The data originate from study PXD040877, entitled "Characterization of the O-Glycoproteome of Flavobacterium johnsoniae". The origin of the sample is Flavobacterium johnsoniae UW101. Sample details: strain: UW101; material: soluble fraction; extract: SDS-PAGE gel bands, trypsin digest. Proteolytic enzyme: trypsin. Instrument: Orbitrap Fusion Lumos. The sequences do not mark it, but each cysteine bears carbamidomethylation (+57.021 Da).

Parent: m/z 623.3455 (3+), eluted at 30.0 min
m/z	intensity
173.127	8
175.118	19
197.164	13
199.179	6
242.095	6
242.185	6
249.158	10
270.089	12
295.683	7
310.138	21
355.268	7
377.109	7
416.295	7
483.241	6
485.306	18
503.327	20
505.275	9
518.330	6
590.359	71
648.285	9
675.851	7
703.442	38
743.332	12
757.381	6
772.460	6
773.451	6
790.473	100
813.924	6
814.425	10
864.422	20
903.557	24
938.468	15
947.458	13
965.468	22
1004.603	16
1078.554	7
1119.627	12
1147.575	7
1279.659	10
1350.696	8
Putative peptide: KILYACDTLSLSSIKR
Chance of being right: 99%
Mods: only the fixed ones
Molecular formula: C82H142N22O25S
Monoisotopic mass: 1867.0237 Da
Precursor error: -4.8 ppm
Intensity explained: 77%
Cleavages seen: 13 of 15
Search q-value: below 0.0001
Protein match: UspA domain protein (Fjoh_3232, A5FEX1)
Protein positions: 151-166
Species: Flavobacterium johnsoniae
Stretches of unproven order: K1-I2, I14-K15
Assigned peaks: y1+ (175.12), y3+ (416.30), y4+ (503.33), y5+ (590.36), y5++ (295.68), y6+ (703.44), y7+ (790.47), y8+ (903.56), y9+ (1004.60), y10+ (1119.63), y11+ (1279.66), y12+ (1350.70), y12++ (675.85), y13++ (757.38), y14++ (813.92), b2+ (242.19), b3+ (355.27), b4+ (518.33), b7+ (864.42), b8+ (965.47), b8++ (483.24), b9+ (1078.55), y7-H2O+ (772.46), y7-NH3+ (773.45), b8-H2O+ (947.46), b10-H2O+ (1147.58), CDT internal (377.11), y14++ 13C (814.43)